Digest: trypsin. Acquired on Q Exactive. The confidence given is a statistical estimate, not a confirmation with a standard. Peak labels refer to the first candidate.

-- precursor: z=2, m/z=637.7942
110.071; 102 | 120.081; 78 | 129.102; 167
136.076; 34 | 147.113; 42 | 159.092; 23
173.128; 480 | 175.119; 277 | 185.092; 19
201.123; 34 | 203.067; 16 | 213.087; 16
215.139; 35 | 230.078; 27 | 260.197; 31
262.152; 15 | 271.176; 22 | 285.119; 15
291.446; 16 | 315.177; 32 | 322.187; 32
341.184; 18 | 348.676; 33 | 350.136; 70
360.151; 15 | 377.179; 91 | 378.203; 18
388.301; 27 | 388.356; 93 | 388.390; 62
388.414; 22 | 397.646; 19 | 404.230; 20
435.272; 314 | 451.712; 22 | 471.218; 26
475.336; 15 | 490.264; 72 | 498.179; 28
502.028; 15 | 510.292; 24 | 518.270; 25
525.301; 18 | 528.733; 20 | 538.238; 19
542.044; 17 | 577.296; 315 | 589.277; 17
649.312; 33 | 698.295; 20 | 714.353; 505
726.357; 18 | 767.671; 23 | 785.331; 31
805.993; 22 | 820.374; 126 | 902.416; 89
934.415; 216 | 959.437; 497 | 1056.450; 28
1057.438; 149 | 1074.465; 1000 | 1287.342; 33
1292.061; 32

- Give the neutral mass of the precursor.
  The calculation (m/z − 1.00728) × 2 returns 1273.574 Da.

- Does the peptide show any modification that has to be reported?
  Yes; deamidation on N3.

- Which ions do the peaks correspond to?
  y1 175.119
y3 377.179
y4 490.264
y5 577.296
y6 714.353
y8 902.416
y8^2+ 451.712
y9 959.437
y10 1074.465
b2 201.123
b7 698.295
b8 785.331
y3-NH3 360.151
y6-H2O^2+ 348.676
y9-H2O^2+ 471.218
y10-H2O 1056.450
y10-NH3 1057.438
y10-H2O^2+ 528.733
a2 173.128
int(SD) 203.067
int(N[Deamidated]GG) 230.078
imm H 110.071

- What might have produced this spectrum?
  - SLN[Deamidated]GGMHSLSDR	99%

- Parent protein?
  ABC transporter permease (FUT82_07590, A0A0B7H0Z1, Treponema phagedenis), residues 51 to 62.